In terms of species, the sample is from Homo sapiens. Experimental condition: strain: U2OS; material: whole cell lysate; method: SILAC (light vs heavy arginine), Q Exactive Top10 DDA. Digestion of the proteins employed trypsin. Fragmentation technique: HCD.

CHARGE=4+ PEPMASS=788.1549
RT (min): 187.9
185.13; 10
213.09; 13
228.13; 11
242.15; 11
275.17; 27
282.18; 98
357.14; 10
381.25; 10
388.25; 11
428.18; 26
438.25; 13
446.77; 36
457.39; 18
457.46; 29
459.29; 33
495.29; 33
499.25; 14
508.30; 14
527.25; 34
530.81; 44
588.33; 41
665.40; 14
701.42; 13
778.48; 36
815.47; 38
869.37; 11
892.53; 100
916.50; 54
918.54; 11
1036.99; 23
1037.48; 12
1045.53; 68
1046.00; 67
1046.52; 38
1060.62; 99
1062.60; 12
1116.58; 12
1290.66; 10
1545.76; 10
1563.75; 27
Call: KPTPIQLNPAPDGSAVN(deam)GTSSAETNLEALQK
Reliability: 99%
Modified residues: deamidation on N17
Theoretical neutral mass: 3148.5888 Da
Intensity explained: 66%
Bond coverage: 15 of 30
Measured neutral mass: 3148.590 Da
Order not fixed by the main ion series: K1-Q6, P11-V16, N17-T19, A22-E23, Q30-K31
Fragment matches:
| m/z | ion |
|---|---|
| 185.13 | int. AL |
| 213.09 | int. PD |
| 228.13 | int. LN |
| 242.15 | int. IQ |
| 275.17 | y2 |
| 357.14 | int. PDGS |
| 388.25 | y3 |
| 428.18 | int. PDGSA |
| 438.25 | b8-NH3++ |
| 446.77 | b8++ |
| 459.29 | y4 |
| 495.29 | b9++ |
| 527.25 | int. PDGSAV |
| 530.81 | b10++ |
| 588.33 | y5 |
| 665.40 | b6 |
| 701.42 | y6 |
| 778.48 | b7 |
| 815.47 | y7 |
| 892.53 | b8 |
| 916.50 | y8 |
| 1036.99 | y21-NH3++ |
| 1060.62 | b10 |
| 1116.58 | y10 |
| 1290.66 | y12 |
| 1545.76 | y15-H2O |
| 1563.75 | y15 |